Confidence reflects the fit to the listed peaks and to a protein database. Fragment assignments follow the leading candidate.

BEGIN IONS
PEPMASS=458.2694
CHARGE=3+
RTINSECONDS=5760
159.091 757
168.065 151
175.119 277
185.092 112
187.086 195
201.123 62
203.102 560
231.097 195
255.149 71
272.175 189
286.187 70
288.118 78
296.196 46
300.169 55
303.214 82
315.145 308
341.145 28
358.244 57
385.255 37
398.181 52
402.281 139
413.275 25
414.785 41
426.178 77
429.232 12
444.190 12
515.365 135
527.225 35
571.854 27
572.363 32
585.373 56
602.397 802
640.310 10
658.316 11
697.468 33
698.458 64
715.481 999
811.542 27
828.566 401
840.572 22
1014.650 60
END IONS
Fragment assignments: y6 (715.481); y5 (602.397); immonium W (159.091); a2 (203.102); y7 (828.566); int GAW (315.145); y1 (175.119); b2 (231.097); int WI-CO (272.175); y3 (402.281); y4 (515.365); y2 (303.214); b3 (288.118); y2-NH3 (286.187); y6-NH3 (698.458); int LS (201.123); y8 (1014.650); y6++ (358.244); y5-NH3 (585.373); int WI (300.169); y7++ (414.785); y3-NH3 (385.255); b5-H2O (527.225); y6-H2O (697.468); b4-H2O (341.145); y10++ (571.854); y7-NH3 (811.542); int LSLV (413.275); int EGAW (444.190); b6 (658.316); b6-H2O (640.310)
Putative peptide: TEGAWILSLVKR
Assignment confidence: 99%
Runners-up: none in contention
Molecular formula: C63H105N17O17
Calculated monoisotopic mass: 1371.7874 Da
Error: -0.8 ppm
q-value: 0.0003
Protein match: Plasminogen (LOC106571394, A0A1S3MAB2)
Protein positions: 28-39

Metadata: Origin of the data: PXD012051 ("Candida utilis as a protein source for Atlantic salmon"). The sample under study is from Salmo salar. The sample: material: blood plasma. Protease: trypsin. Mass spectrometer used: Q Exactive.